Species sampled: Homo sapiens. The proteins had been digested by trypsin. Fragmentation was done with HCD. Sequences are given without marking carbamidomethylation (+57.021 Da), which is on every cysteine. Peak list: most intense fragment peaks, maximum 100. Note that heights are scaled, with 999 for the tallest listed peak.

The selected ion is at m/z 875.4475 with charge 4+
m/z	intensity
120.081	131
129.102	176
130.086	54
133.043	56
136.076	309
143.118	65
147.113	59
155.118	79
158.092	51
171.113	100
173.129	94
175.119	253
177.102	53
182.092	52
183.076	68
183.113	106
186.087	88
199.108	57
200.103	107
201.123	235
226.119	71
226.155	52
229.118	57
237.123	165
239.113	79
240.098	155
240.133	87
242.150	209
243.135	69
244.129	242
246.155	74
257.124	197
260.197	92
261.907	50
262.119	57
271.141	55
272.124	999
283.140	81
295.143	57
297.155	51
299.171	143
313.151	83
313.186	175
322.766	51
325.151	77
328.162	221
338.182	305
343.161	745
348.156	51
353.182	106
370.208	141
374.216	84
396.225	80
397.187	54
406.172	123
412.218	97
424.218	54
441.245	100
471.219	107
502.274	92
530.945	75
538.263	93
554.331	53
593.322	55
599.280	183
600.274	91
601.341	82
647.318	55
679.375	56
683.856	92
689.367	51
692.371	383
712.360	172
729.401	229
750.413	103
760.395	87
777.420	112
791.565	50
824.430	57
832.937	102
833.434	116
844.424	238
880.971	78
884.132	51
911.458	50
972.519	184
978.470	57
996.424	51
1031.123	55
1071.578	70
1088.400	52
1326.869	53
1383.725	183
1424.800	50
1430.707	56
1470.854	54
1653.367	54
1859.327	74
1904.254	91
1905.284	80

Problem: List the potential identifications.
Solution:
#1 (carb)-DIAQQLQATCTSLGSSIQGLPTNVKDQVQQAR [99%]

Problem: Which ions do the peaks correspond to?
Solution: 133.043 = Imm-C(cam); 143.118 = int LG-28; 158.092 = y1-17; 171.113 = int LG; 173.129 = int SL-28; 175.119 = y1; 183.113 = int SL-18; 186.087 = int QG; 199.108 = int PT; 200.103 = int AQ; 201.123 = int SL; 242.150 = int QL; 244.129 = a2; 246.155 = y2; 257.124 = int QQ; 272.124 = b2; 299.171 = int IQG; 313.151 = int PTN; 313.186 = int IAQ; 325.151 = b3-18; 328.162 = int AQQ; 343.161 = b3; 370.208 = int QQL; 374.216 = y3; 396.225 = int QGLP; 412.218 = int PTNV; 441.245 = int IAQQ; 471.219 = b4; 502.274 = y4; 593.322 = y10^2; 599.280 = b5; 601.341 = y5; 683.856 = y12-17^2; 692.371 = y12^2; 712.360 = b6; 729.401 = y6; 777.420 = y14^2; 832.937 = y15-17^2; 833.434 = y15-17^2 M+1; 844.424 = y7; 911.458 = b8; 972.519 = y8; 1071.578 = y9; 1383.725 = y12